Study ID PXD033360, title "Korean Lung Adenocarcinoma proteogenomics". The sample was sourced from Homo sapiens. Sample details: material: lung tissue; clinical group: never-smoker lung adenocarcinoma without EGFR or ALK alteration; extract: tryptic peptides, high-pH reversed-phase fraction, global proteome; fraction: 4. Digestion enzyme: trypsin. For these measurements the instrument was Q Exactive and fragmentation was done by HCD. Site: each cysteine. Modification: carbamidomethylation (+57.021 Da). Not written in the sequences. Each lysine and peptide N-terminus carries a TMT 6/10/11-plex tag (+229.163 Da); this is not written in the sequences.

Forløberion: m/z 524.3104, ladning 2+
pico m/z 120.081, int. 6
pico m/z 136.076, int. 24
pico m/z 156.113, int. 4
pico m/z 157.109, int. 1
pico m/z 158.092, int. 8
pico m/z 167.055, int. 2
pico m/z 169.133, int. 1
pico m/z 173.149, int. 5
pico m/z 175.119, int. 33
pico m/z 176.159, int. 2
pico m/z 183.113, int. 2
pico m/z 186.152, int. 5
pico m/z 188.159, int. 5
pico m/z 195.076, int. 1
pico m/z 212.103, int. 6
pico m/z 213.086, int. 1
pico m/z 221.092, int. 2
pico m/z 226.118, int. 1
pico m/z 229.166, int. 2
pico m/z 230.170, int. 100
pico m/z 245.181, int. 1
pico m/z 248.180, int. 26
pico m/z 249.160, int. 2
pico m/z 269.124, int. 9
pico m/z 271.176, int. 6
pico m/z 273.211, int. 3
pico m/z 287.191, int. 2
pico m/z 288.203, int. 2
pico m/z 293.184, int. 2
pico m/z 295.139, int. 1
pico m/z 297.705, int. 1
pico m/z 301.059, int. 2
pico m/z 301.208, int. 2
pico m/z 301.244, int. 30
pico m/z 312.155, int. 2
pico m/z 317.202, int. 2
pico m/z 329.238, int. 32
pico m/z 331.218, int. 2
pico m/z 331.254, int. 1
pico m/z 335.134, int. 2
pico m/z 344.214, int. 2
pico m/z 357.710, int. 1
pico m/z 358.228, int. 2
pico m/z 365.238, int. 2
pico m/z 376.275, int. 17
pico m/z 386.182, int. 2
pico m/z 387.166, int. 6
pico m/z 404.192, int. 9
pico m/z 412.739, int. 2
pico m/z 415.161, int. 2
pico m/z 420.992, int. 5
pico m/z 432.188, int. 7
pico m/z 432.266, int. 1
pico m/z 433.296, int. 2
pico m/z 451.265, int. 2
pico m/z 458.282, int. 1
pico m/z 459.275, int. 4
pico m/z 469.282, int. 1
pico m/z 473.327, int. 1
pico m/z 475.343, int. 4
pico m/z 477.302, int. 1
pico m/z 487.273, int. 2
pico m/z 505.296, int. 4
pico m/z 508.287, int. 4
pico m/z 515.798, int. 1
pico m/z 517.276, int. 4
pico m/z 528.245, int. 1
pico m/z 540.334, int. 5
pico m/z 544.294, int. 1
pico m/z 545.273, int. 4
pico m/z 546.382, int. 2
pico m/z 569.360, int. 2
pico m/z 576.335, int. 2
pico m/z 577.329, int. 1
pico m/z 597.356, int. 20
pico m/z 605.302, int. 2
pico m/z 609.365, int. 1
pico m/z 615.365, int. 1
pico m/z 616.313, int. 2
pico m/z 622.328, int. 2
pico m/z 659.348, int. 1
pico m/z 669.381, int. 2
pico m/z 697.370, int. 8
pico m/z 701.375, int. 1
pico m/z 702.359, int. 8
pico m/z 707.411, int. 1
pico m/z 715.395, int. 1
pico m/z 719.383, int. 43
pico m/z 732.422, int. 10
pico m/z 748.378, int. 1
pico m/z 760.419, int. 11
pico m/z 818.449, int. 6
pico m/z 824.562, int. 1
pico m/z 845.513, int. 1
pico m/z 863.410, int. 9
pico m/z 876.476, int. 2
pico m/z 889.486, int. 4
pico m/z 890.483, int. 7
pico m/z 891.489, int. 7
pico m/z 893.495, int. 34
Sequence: VPNGYLR
Match probability: 0.99
Runners-up: nothing close
Matched intensity: 58% | Source protein: Tartrate-resistant acid phosphatase type 5 (ACP5, P13686) | Residues: 274-280 | Order not shown by the fragments: none
Ion assignments: 175.119: y1, 288.203: y2, 451.265: y3, 508.287: y4, 622.328: y5, 719.383: y6, 329.238: b1, 540.334: b3, 597.356: b4, 760.419: b5, 157.109: y1-H2O, 158.092: y1-NH3, 271.176: y2-NH3, 605.302: y5-NH3, 702.359: y6-NH3, 301.244: a1, 569.360: a4, 732.422: a5, 515.798: prec-NH3²⁺, 269.124: PNG internal, 335.134: NGY internal, 432.188: PNGY internal, 545.273: PNGYL internal, 136.076: imm Y, 230.170: cleaved tag